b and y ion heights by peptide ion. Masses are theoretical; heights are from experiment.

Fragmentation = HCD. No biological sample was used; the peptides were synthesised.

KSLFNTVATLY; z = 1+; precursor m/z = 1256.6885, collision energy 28
#1 476.2867 <6> <b4+>
#2 590.3297 <11> <b5+>
#3 691.3774 <20> <b6+>
#4 790.4457 <72> <b7+>
#5 861.4828 <61> <b8+>
#6 962.5306 <61> <b9+>
#7 1075.6146 <100> <b10+>

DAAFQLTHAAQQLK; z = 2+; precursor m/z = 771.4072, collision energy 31
#1 147.1128 <48> <y1+>
#2 187.0713 <53> <b2+>
#3 258.1085 <100> <b3+>
#4 260.1969 <30> <y2+>
#5 388.2554 <10> <y3+>
#6 405.1768 <29> <b4+>
#7 516.3140 <11> <y4+>
#8 533.2354 <17> <b5+>
#9 577.7831 <8> <b11++>
#10 587.3511 <20> <y5+>
#11 646.3195 <14> <b6+>
#12 658.3882 <24> <y6+>
#13 795.4471 <28> <y7+>
#14 884.4261 <12> <b8+>
#15 896.4948 <39> <y8+>
#16 1009.5789 <12> <y9+>
#17 1026.5004 <13> <b10+>

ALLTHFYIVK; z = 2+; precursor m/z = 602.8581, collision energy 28
#1 147.1128 <50> <y1+>
#2 185.1284 <66> <b2+>
#3 246.1812 <37> <y2+>
#4 298.2125 <17> <b3+>
#5 359.2653 <6> <y3+>
#6 399.2602 <14> <b4+>
#7 403.7316 <29> <y6++>
#8 423.7291 <3> <b7++>
#9 454.2554 <41> <y7++>
#10 510.7975 <88> <y8++>
#11 522.3286 <16> <y4+>
#12 536.3191 <10> <b5+>
#13 567.3395 <35> <y9++>
#14 669.3970 <33> <y5+>
#15 683.3875 <18> <b6+>
#16 806.4559 <65> <y6+>
#17 846.4509 <45> <b7+>
#18 907.5036 <100> <y7+>
#19 959.5349 <58> <b8+>
#20 1020.5877 <77> <y8+>
#21 1058.6033 <30> <b9+>

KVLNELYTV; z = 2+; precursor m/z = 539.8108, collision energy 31
#1 118.0863 <40> <y1+>
#2 219.1339 <100> <y2+>
#3 228.1707 <3> <b2+>
#4 292.6738 <2> <b5++>
#5 341.2547 <8> <b3+>
#6 349.2158 <2> <b6++>
#7 382.1973 <4> <y3+>
#8 455.2976 <4> <b4+>
#9 481.2713 <7> <b8++>
#10 584.3402 <41> <b5+>
#11 697.4243 <69> <b6+>
#12 860.4876 <58> <b7+>
#13 961.5353 <16> <b8+>